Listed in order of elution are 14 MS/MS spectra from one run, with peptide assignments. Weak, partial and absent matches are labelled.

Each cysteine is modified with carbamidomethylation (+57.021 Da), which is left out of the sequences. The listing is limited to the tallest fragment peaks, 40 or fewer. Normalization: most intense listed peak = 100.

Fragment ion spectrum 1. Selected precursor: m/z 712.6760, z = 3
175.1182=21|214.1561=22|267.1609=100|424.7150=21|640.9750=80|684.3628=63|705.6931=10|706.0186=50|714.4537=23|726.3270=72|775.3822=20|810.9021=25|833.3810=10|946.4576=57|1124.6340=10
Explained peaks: 175.1182 is y_1+ +R; 267.1609 is y_4++ +TTR; 424.7150 is y_7++ +AED; 726.3270 is y_12++; 833.3810 is y_14++ +VD; 640.9750 is y_16+++ +RV; 684.3628 is b_6+
Suggested sequence: VDRVVDMSQQEAEDTTRR with an M+1 precursor (0.90)

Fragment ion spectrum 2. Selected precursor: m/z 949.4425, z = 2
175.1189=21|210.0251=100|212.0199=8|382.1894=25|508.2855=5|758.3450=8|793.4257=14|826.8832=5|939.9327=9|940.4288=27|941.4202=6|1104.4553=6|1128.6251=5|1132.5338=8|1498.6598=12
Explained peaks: 175.1189 is y_1+ +R; 508.2855 is y_4+ +YAV; 793.4257 is y_6+ +RE; 758.3450 is y_12++; 826.8832 is y_13++ +H; 382.1894 is b_3+ +LMH; 1104.4553 is b_9+; 1498.6598 is y_12-NH3+; 939.9327 is parent-H2O++; 940.4288 is parent-NH3++
Suggested sequence: LMHPSYEMDREYAVR with an M+1 precursor (0.85); else something else (0.15)

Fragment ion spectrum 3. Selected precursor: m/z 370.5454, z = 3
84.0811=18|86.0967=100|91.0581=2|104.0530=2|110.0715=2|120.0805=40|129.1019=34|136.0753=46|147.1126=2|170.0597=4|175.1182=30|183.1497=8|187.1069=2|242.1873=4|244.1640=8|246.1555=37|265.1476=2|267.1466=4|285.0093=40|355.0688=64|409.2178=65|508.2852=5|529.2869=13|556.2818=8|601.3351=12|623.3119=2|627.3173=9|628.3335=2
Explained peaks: 175.1182 is y_1+ +R; 246.1555 is y_2+ +A; 409.2178 is y_3+ +Y; 508.2852 is y_4+ +V; 623.3119 is y_5+ +D; 242.1873 is b_2+ +LK; 601.3351 is b_5+ +LMD; 84.0811 is imm K-NH3; 86.0967 is imm L/I; 104.0530 is imm M; 136.0753 is imm Y
Suggested sequence: LKLMDVYAR with an M+1 precursor (0.99)

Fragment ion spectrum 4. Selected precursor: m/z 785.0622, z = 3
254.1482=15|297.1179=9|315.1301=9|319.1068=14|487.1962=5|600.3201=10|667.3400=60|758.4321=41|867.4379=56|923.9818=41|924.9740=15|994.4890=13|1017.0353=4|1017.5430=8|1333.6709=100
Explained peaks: 994.4890 is y_8+; 1333.6709 is y_11+ +PEL; 667.3400 is y_11++; 867.4379 is y_15++; 923.9818 is y_16++ +L; 1017.0353 is y_18++ +SV; 319.1068 is b_3+ +TGC; 487.1962 is b_5-H2O+; 1017.5430 is y_18++ isotope
Suggested sequence: TGCSVLGTLEPELTFEAQRDK with an M+2 precursor (0.65); else TGCSVLGTLEPELTFDAQREK with an M+2 precursor (0.20)
The evidence is split between these peptides.

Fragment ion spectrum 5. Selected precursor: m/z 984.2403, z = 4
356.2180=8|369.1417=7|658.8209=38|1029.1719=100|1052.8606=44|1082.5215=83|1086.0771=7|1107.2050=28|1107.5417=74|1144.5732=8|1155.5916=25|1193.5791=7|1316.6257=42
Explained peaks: 1082.5215 is y_9+; 1316.6257 is y_11+ +PH; 658.8209 is y_11++; 1029.1719 is y_29+++; 1052.8606 is y_30+++ +A; 1107.2050 is y_31+++ +Y; 356.2180 is b_3+ +LLE; 1144.5732 is b_10+; 1107.5417 is y_31+++ isotope
Suggested sequence: LLEEQYAPSLVVGHHADGGAPVVFEPHPTYDNLFGR with an M+2 precursor (0.60); else something else (0.40)

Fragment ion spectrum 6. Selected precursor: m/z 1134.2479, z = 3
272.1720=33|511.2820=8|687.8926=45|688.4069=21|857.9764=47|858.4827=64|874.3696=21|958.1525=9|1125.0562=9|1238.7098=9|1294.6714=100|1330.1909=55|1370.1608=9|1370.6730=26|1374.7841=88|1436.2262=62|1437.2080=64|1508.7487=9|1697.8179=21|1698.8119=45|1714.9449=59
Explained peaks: 1374.7841 is y_13+; 687.8926 is y_13++; 1714.9449 is y_16+ +PKD; 857.9764 is y_16++; 1294.6714 is y_23++; 1330.1909 is y_24++ +A; 1436.2262 is y_26++ +PD; 511.2820 is b_6-H2O+; 858.4827 is y_16++ isotope
Suggested sequence: LVATGSPDAPPYSWQDPKDPGHLIGANVDLLR with an M+1 precursor (0.60); else something else (0.40)

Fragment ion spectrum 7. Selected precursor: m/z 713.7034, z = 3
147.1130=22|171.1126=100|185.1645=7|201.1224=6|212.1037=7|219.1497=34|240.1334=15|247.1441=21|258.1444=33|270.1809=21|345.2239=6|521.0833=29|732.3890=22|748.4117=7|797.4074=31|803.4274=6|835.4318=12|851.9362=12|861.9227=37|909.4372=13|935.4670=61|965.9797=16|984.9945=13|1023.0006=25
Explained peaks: 147.1130 is y_1+ +K; 797.4074 is y_15++; 861.9227 is y_16++ +E; 935.4670 is y_17++ +F; 984.9945 is y_18++ +V; 171.1126 is b_2+ +VA; 270.1809 is b_3+ +V; 258.1444 is y_2-NH3+; 201.1224 is int(SI); 219.1497 is int(VF-CO); 247.1441 is int(VF)
Suggested sequence: VAVFEGLN[+0.9840]AGDKDFSSIIQK (0.55); else VAVFEGLNAGDKDFSSIIQ[+0.9840]K (0.30); else something else (0.15)
The peaks do not settle the modification site.

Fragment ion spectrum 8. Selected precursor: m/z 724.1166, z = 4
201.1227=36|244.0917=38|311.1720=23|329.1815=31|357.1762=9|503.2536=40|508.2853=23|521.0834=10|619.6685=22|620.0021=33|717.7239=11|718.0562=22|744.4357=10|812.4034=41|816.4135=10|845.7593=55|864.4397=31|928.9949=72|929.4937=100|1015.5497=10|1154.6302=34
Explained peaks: 503.2536 is y_4+; 744.4357 is y_6+ +LK; 816.4135 is y_14++; 928.9949 is y_16++ +PK; 619.6685 is y_16+++; 812.4034 is y_20+++; 244.0917 is b_3+ +ADG; 357.1762 is b_4+ +L; 329.1815 is a_4+; 620.0021 is y_16+++ isotope; 929.4937 is y_16++ isotope
Suggested sequence: ADGLVWNYDPKGPYDVDQLLKEQAR with an M+3 precursor (0.90)

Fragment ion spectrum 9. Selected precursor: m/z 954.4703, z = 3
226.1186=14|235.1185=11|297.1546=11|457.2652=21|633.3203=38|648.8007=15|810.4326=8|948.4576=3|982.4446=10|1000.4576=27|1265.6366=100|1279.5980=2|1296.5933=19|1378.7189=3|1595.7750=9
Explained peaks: 810.4326 is y_7+; 1265.6366 is y_12+; 633.3203 is y_12++; 1378.7189 is y_13+ +L; 235.1185 is b_2+ +HP; 1000.4576 is b_8+; 1296.5933 is b_11+ +PQA; 648.8007 is b_11++; 1595.7750 is b_13+ +WL; 982.4446 is b_8-H2O+; 948.4576 is parent-NH3+++; 226.1186 is int(PQ); 297.1546 is int(PQA)
Suggested sequence: HPLEVCTYPQAWLPSEAAHAALWGR with an M+1 precursor (0.90)

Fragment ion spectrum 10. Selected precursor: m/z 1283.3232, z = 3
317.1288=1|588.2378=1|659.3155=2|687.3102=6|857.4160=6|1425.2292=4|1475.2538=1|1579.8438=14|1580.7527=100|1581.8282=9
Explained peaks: 857.4160 is y_8+; 1425.2292 is y_25++; 1579.8438 is y_28++ +PLV; 588.2378 is b_6+; 687.3102 is b_7+ +V; 1580.7527 is b_16+; 659.3155 is a_7+; 317.1288 is int(CGV)
Suggested sequence: ALADCGVPLVGLDPAMTLVYRQEYQKVPGLEGCPK with an M+3 precursor (0.60); else something else (0.40)

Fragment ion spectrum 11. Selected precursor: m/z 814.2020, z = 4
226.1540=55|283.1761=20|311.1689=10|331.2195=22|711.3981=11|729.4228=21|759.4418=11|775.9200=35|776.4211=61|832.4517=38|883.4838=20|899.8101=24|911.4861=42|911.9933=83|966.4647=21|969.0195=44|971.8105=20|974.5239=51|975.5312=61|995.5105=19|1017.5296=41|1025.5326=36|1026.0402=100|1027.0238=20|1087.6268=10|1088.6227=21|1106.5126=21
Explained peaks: 331.2195 is y_2+ +RR; 711.3981 is y_12++; 775.9200 is y_13++ +E; 832.4517 is y_14++ +I; 911.4861 is y_16++ +GT; 969.0195 is y_17++ +N[+0.9840]; 1026.0402 is y_18++ +N; 974.5239 is b_28+++; 1017.5296 is y_18-NH3++; 226.1540 is int(PK); 776.4211 is y_13++ isotope; 911.9933 is y_16++ isotope
Suggested sequence: AGKVPKPPAELLNN[+0.9840]GTIEVVAPFVYSLDRR with an M+2 precursor (0.55); else something else (0.45)

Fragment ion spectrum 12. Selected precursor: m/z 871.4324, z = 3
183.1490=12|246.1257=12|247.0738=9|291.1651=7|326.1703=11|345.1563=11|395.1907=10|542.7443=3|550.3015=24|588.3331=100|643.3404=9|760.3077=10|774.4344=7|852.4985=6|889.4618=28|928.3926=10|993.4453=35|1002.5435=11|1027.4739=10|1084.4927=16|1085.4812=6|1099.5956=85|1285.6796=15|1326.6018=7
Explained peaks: 291.1651 is y_3+ +SGK; 588.3331 is y_6+ +PSL; 774.4344 is y_8+ +SV; 889.4618 is y_9+ +D; 1002.5435 is y_10+ +I; 1099.5956 is y_11+ +P; 550.3015 is y_11++; 1285.6796 is y_12+ +W; 643.3404 is y_12++; 345.1563 is b_3+ +CIA; 760.3077 is b_6+ +WND; 928.3926 is b_8+ +PA; 1027.4739 is b_9+ +V; 1084.4927 is b_10+ +G; 1326.6018 is b_12+ +IE; 246.1257 is a_2+; 326.1703 is int(PID)
Suggested sequence: CIAWNDPAVGIEWPIDSVPSLSGK with an M+1 precursor (0.99)

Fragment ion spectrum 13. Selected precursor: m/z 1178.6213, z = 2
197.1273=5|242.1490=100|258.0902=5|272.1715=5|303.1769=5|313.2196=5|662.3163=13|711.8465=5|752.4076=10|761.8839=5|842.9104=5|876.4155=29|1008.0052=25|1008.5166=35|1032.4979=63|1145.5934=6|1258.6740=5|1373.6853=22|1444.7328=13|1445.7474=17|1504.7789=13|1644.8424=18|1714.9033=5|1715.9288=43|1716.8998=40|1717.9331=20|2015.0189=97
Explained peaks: 303.1769 is y_2+ +QR; 876.4155 is y_8+; 1032.4979 is y_10+ +GV; 1145.5934 is y_11+ +L; 1258.6740 is y_12+ +L; 1373.6853 is y_13+ +D; 1444.7328 is y_14+ +A; 1644.8424 is y_16+ +SL; 2015.0189 is y_19+ +PCL; 1008.0052 is y_19++; 242.1490 is b_3+ +GAL; 1717.9331 is b_18-H2O+; 197.1273 is int(VP); 258.0902 is int(PC); 1445.7474 is y_14+ isotope
Suggested sequence: GALVPCLSLADLLGVQAGSTEQR with an M+1 precursor (0.90)

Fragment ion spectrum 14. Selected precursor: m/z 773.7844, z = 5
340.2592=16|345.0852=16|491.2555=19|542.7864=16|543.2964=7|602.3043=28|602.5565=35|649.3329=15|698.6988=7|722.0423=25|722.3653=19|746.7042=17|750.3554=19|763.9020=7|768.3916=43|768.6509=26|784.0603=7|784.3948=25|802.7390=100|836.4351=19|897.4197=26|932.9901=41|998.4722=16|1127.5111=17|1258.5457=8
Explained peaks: 491.2555 is y_4+; 750.3554 is y_6+ +QM; 897.4197 is y_7+ +F; 998.4722 is y_8+ +T; 1127.5111 is y_9+ +E; 1258.5457 is y_10+ +M; 542.7864 is b_10++; 649.3329 is b_19+++; 722.0423 is b_21+++ +FA; 802.7390 is b_24+++ +GQG; 836.4351 is b_16-NH3++
Suggested sequence: RNDTVGDKVVPISIHGDAAFAGQGVVMETFQMSQTR with an M+3 precursor (0.35); else RNDSVGDKVLPISIHGDAAFAGQGVVMETFQMSQTR with an M+3 precursor (0.35); else RNDTVGDKVVPISIHGDAAFAGQ[+0.9840]GVVMETFQMSQTR with an M+2 precursor (0.10); else something else (0.20)

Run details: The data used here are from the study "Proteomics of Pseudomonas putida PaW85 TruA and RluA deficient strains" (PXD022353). The sample is from Pseudomonas putida KT2440. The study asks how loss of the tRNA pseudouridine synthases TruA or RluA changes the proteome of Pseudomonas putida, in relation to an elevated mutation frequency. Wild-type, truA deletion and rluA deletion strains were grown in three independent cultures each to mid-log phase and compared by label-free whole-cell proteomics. Sample details: strain: PaW85 (KT2440 isogenic); material: whole cells; genotype: wild type; medium: M9 glucose + casamino acids; time: mid-log phase. Cleaved with trypsin. Run on LTQ Orbitrap XL.